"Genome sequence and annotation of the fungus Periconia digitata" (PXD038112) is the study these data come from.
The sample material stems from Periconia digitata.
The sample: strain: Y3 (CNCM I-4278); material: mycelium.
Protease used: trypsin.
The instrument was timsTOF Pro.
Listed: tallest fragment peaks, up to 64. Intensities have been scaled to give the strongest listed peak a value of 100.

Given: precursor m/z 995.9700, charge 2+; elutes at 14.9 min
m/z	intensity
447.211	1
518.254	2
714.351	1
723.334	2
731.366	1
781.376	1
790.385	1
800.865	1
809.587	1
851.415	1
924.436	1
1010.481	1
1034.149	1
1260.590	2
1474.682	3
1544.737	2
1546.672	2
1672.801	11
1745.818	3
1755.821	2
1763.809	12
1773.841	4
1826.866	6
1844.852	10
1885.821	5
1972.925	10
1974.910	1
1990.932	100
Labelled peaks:
- 447.211: y4
- 518.254: y5 +A
- 731.366: y8 +GGV
- 790.385: y16++
- 1763.809: y18 +PS
- 1010.481: b10
- 1260.590: b12 +SY
- 1544.737: b16
- 1672.801: b17 +Q
- 1773.841: b18 +T
- 1844.852: b19 +A
- 714.351: y8-NH3
- 781.376: y16-H2O++
- 1745.818: y18-H2O
- 1755.821: b18-H2O
- 1826.866: b19-H2O
- 1990.932: parent
Top candidate: LNPSTTHTTGSYGGVAQTAQ
Probability: 90%
Matched intensity: 85%
Protein match: Protein transport protein SEC23 (PDIGIT_LOCUS11774, A0A9W4XP61)
Observed mass: 1989.925 Da
Order not fixed by the main ion series: L1-N2, P3-S4, T5-G10, S11-Y12, G13-V15